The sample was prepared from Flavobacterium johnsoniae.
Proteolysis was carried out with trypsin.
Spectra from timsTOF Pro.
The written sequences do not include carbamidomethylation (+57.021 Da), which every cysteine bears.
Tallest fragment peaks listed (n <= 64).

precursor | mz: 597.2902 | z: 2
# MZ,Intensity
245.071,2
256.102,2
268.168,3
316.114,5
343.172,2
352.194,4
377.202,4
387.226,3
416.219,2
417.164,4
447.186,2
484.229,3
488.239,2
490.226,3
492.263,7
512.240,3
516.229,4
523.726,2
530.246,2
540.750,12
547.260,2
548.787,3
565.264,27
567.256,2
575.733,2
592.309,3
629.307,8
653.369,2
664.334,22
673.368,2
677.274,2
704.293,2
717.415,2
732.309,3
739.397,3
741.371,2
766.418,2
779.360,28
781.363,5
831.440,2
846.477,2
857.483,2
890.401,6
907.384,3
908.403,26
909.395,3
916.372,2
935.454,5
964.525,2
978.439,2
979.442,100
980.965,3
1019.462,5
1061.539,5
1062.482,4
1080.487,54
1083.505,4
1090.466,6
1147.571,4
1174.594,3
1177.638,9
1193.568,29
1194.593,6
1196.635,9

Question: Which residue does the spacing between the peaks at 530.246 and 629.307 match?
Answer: gap=99.061; residue=valine (V); residue mass=99.068

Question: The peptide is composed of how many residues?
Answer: The peptide has 11 residues.

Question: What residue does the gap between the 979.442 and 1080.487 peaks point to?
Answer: Between the peaks lies a gap of 101.045, matching threonine (T), for which the residue mass is 101.048.

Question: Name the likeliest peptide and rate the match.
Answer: ITAEDVGMETK
Match confidence: confident

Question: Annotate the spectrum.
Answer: 377.20 -> y(3) +ETK, 565.26 -> y(5) +GM, 664.33 -> y(6) +V, 779.36 -> y(7) +D, 908.40 -> y(8) +E, 979.44 -> y(9) +A, 490.23 -> y(9)^2, 1080.49 -> y(10) +T, 540.75 -> y(10)^2, 530.25 -> b(5), 629.31 -> b(6) +V, 547.26 -> y(5)-18, 890.40 -> y(8)-18, 1062.48 -> y(10)-18, 268.17 -> b(3)-18, 512.24 -> b(5)-18, 1193.57 -> precursor, 316.11 -> int AED, 417.16 -> int TAED

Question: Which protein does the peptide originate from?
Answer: Leucine dehydrogenase (SAMN05444388_10660, A0A1M5PV76), residues 150 to 160; number of other genes with the same peptide: 1.

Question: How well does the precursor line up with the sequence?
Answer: We calculate m/z 597.2896, so the error is +1.1 ppm.

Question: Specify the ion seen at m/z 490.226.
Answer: m/z 490.226, ion y(9)^2, the last 9 residues (AEDVGMETK), charge 2+.

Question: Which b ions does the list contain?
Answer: b5 and b6.